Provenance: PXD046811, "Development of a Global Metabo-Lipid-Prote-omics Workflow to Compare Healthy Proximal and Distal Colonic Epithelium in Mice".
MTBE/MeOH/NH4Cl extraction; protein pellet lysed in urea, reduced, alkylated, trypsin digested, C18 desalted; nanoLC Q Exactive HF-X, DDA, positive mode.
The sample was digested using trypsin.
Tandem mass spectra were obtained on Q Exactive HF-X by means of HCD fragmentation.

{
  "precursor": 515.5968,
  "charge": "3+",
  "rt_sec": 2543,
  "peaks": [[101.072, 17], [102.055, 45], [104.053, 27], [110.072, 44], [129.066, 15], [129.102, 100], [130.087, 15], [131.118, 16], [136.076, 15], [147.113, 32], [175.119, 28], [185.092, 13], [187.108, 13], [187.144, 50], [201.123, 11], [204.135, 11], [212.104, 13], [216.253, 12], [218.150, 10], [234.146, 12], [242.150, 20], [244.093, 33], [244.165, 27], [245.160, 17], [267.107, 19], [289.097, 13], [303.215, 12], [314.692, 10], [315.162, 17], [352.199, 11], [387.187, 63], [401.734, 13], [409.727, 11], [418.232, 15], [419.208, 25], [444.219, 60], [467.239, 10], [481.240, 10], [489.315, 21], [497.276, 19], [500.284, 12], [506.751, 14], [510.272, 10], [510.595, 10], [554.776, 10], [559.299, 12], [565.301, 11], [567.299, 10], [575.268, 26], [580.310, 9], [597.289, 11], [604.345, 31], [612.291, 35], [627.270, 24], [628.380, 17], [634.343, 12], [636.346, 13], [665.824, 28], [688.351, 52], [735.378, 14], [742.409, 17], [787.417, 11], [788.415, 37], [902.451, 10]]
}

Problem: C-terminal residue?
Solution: Arginine (R).

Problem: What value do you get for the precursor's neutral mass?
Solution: 1543.769 Da, the result of (m/z minus 1.00728) times 3.

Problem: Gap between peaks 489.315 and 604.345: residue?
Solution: That is a gap of 115.030, so it matches aspartate (D) (residue mass 115.027).

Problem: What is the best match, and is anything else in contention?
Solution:
- TIHEVTEMDSVKR | very high, 99%

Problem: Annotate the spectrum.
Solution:
E immonium 102.06
M immonium 104.05
H immonium 110.07
y1 175.12
a2 187.14
y4²⁺ 245.16
y2 303.22
b3 352.20
y11³⁺ 444.22
b4 481.24
y4 489.32
b5 580.31
y10²⁺ 597.29
y5 604.35
y11²⁺ 665.82
y6 735.38
Probably mixed in: AGDVLEDSPK (2+), giving b2 129.07, y1 147.11, b3 244.09, y2 244.17, y5 575.27, y6 688.35, y7 787.42, y8 902.45